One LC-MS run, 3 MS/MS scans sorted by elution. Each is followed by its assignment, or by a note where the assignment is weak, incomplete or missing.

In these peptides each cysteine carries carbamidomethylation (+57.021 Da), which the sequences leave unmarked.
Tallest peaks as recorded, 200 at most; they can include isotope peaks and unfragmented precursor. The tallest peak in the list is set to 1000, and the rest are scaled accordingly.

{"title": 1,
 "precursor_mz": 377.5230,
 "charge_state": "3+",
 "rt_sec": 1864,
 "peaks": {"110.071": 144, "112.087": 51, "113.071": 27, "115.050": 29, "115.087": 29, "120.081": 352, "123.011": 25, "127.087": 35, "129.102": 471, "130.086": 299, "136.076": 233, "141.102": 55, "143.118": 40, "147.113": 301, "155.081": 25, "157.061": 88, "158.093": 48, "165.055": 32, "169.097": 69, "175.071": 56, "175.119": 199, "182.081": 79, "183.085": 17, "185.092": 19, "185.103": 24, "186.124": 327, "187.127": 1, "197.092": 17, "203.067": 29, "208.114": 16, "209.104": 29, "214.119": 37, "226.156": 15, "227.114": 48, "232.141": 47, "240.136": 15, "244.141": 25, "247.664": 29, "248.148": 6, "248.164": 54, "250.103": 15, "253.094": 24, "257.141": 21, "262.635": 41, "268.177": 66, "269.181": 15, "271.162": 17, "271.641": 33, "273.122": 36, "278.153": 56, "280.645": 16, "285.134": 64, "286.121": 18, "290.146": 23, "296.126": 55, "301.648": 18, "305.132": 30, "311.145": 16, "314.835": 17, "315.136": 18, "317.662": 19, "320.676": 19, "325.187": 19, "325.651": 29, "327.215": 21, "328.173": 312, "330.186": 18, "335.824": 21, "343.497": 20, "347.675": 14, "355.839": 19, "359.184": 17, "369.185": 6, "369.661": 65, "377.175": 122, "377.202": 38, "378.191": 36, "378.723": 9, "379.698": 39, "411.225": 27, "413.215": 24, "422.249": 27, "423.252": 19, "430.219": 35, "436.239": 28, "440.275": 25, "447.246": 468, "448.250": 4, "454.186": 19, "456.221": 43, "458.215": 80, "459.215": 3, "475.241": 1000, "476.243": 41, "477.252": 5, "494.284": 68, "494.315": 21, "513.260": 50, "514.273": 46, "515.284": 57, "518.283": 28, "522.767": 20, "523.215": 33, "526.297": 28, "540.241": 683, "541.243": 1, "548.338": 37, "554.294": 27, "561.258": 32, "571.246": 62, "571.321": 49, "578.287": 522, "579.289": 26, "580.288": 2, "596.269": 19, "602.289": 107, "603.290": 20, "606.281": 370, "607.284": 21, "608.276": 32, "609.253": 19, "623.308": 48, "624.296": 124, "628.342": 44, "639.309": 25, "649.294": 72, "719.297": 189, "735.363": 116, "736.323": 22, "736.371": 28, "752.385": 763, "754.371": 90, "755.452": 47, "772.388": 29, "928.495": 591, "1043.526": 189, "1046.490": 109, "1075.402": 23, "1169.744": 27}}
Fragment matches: 175.119 -> y1, 232.141 -> y2, 602.289 -> y6, 301.648 -> y6++, 379.698 -> y7++, 436.239 -> y8++, 928.495 -> y9, 1043.526 -> y10, 203.067 -> b2, 158.093 -> y1-NH3, 513.260 -> y10-H2O++, 175.071 -> a2, 112.087 -> imm(R-NH3), 603.290 -> y6 M+1
Proposed peptide: SDGIRPGSEGR
Probability: 75%
Also possible: other - 25%

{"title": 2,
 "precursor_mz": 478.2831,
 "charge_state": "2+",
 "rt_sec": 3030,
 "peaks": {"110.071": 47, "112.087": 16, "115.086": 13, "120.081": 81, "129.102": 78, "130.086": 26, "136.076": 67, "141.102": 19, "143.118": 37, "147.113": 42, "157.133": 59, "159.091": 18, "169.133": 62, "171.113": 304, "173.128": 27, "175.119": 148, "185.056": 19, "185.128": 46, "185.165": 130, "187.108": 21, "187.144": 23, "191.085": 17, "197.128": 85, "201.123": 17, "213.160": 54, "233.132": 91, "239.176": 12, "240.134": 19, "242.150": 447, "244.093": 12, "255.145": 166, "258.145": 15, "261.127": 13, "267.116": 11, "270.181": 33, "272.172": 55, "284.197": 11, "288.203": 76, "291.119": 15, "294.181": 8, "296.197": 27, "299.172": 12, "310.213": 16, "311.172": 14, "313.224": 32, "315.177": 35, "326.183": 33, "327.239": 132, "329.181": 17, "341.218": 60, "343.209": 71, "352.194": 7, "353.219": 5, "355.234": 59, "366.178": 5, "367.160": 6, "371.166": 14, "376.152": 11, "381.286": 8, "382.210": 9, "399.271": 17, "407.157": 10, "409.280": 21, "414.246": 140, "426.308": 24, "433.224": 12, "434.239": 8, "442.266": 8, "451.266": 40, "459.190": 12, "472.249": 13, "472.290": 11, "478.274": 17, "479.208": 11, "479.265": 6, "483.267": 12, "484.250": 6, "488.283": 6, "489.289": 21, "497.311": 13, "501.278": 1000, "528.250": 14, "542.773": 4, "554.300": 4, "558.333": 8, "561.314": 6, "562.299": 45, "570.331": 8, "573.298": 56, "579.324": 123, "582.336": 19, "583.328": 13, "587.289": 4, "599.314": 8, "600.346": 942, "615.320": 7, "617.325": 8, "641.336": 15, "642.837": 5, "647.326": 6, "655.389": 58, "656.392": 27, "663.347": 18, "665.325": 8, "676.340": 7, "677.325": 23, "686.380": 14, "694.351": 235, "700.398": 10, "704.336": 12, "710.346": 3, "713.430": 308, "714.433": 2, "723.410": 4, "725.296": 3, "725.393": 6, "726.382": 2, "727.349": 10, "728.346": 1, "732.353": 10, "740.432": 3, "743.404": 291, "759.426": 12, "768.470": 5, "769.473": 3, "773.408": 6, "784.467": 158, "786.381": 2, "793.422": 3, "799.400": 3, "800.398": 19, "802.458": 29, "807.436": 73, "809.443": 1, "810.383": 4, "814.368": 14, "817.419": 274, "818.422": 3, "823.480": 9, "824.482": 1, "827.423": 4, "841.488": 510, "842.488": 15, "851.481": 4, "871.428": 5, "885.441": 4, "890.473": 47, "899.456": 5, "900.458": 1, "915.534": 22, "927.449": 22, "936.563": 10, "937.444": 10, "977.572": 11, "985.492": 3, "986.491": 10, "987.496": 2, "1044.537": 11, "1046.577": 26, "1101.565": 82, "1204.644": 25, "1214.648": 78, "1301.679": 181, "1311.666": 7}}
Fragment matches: 175.119 -> y1, 272.172 -> y2, 343.209 -> y3, 472.249 -> y4, 573.298 -> y5, 686.380 -> y6, 743.404 -> y7, 213.160 -> b2, 270.181 -> b3, 255.145 -> y2-NH3, 326.183 -> y3-NH3, 725.393 -> y7-H2O, 726.382 -> y7-NH3, 185.165 -> a2, 112.087 -> imm(R-NH3)
Proposed peptide: IVGLTEAPR
Probability: 90%
Precursor mass error: +1.9 ppm

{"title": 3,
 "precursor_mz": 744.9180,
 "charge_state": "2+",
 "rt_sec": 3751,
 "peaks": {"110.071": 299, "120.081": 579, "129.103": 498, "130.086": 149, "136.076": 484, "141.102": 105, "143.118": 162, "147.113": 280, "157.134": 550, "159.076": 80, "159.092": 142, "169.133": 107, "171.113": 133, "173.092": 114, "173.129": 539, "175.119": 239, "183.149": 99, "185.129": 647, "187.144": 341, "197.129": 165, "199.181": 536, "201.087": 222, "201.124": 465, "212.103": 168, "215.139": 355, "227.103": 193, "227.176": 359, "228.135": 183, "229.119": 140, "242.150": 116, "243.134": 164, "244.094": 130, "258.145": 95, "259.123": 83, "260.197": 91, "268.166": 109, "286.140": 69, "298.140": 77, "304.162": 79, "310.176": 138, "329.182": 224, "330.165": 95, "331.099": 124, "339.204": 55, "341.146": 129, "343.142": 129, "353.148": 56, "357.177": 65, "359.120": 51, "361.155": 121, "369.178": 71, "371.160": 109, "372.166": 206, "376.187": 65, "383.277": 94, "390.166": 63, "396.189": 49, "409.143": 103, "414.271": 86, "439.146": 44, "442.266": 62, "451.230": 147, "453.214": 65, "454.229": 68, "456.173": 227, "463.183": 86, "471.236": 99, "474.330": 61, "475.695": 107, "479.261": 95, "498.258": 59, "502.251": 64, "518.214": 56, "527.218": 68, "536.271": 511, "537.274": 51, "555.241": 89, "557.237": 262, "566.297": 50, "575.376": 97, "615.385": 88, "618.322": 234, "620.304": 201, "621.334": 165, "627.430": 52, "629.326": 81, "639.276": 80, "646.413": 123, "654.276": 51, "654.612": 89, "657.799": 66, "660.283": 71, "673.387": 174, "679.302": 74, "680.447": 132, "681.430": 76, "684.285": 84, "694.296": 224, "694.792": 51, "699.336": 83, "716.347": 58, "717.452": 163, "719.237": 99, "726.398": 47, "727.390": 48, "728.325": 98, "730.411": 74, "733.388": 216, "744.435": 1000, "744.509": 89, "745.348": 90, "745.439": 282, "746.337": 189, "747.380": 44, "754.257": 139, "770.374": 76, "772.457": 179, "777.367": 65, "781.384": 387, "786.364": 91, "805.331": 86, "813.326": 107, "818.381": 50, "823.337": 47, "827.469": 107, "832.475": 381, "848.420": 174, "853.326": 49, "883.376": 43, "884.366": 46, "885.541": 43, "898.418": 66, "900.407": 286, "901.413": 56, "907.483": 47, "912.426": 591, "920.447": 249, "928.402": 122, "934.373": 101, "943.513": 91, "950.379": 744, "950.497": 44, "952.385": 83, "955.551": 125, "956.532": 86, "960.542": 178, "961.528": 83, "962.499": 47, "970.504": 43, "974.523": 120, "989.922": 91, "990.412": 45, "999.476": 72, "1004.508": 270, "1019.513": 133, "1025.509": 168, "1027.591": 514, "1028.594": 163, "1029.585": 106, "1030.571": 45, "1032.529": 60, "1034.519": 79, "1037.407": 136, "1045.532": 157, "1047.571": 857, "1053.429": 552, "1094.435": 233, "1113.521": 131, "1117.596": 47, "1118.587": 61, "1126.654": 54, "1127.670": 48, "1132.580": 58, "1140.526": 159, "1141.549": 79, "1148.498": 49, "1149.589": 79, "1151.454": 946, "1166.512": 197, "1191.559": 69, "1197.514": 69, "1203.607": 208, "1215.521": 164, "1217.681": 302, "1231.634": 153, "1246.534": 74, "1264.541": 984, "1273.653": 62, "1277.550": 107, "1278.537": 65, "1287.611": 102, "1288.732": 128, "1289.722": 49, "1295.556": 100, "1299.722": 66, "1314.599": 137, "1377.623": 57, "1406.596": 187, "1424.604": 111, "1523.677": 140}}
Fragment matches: 147.113 -> y1, 260.197 -> y2, 474.330 -> y4, 575.376 -> y5, 646.413 -> y6, 717.452 -> y7, 832.475 -> y8, 960.542 -> y9, 1047.571 -> y10, 1217.681 -> y12, 201.124 -> b2, 329.182 -> b4, 442.266 -> b5, 129.103 -> y1-H2O, 130.086 -> y1-NH3, 943.513 -> y9-NH3, 173.129 -> a2, 414.271 -> a5
Proposed peptide: SLAGLSQDAATTLIK
Probability: 99%
Precursor mass error: +1.3 ppm

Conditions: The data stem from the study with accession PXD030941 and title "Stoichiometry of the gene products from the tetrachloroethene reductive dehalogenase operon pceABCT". The proteins underwent trypsin digestion. Data acquired on Orbitrap Exploris 480.